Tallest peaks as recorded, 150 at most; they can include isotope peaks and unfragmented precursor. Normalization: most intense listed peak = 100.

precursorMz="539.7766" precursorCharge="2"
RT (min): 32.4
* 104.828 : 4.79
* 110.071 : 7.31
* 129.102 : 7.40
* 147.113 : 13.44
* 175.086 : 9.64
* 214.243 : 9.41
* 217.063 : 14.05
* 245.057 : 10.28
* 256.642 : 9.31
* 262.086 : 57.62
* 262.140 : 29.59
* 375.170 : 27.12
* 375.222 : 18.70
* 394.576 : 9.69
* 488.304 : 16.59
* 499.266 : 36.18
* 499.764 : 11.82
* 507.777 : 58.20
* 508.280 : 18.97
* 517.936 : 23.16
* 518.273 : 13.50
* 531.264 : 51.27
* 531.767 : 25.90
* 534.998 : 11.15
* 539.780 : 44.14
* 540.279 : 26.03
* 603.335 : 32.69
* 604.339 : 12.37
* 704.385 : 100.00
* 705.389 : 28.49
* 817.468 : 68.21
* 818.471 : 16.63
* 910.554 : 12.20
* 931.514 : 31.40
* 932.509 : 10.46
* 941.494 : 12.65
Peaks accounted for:
ion	m/z
y1 +K	147.113
y2 +D	262.140
y3 +L	375.222
y4 +L	488.304
y5 +D	603.335
y6 +T	704.385
y7 +L	817.468
y8 +N	931.514
b2 +M(+15.99)N	262.086
b3 +L	375.170
y1-H2O	129.102
b2-NH3	245.057
p-CH4SO++	507.777
p-NH3++	531.264
p++	539.780
p-CH4SO++ 13C	508.280
p-NH3++ 13C	531.767
p++ 13C	540.279
y5 13C	604.339
y6 13C	705.389
y7 13C	818.471
Rank 1: M(+15.99)NLTDLLDK (99%)
Precursor mass error: +1.0 ppm | Intensity explained: 78% | Backbone bonds with an ion: 8 of 8 | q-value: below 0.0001

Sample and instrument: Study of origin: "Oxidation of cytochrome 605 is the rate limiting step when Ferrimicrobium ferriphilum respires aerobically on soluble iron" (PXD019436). The sample derives from Ferrimicrobium acidiphilum DSM 19497. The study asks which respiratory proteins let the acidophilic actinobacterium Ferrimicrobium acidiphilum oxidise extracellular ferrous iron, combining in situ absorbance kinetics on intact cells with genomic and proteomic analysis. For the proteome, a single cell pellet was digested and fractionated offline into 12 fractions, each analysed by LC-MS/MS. Experimental condition: strain: DSM 19497; material: cells. The digestion used trypsin. Spectra were acquired by HCD fragmentation; the instrument was Orbitrap Fusion.